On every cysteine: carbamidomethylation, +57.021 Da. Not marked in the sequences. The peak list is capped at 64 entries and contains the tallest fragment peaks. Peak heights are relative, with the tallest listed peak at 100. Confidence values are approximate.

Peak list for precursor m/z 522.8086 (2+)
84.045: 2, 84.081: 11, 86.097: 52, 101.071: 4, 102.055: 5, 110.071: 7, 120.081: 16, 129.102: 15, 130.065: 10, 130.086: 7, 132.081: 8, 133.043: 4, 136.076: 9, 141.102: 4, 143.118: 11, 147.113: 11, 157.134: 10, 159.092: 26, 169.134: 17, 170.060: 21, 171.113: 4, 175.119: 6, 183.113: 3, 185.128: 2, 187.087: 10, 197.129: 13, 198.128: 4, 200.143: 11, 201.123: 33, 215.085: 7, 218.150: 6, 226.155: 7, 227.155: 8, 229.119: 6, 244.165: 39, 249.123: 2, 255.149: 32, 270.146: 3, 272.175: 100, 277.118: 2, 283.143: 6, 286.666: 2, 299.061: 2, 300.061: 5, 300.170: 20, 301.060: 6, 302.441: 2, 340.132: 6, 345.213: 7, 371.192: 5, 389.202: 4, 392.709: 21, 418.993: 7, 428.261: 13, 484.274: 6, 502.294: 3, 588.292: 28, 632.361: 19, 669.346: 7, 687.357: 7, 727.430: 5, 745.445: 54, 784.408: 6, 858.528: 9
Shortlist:
  WIISSLTPK, 99%
Elemental formula: C50H81N11O13; Precursor mass error: +1.1 ppm; Cleavages seen: 6 of 8; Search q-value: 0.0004; Species: Homo sapiens; Order taken from the database: S4-L6
Interpreted peaks: 84.08 imm(K-NH3); 86.10 imm(L/I); 129.10 y1-H2O; 130.09 y1-NH3; 147.11 y1; 159.09 imm(W); 183.11 int IS-H2O; 201.12 int IS; 226.16 y2-H2O; 244.17 y2; 272.18 a2; 300.17 b2; 345.21 y3; 389.20 int SSLT; 632.36 y6; 727.43 y7-H2O; 745.45 y7; 858.53 y8

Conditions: The biological material was derived from Homo sapiens. Plasma proteomics of biologic-naive axial spondyloarthritis patients before and during treatment with the TNF inhibitor adalimumab, sampled at baseline, day 3-5, week 2 and week 14. Patients were classified as responders or non-responders by ASAS20 at week 14 to find markers of treatment effect and response. Sample conditions: material: depleted plasma; treatment: adalimumab; clinical group: axial spondyloarthritis, responder. Protease for the digest: trypsin. The data come from Q Exactive HF.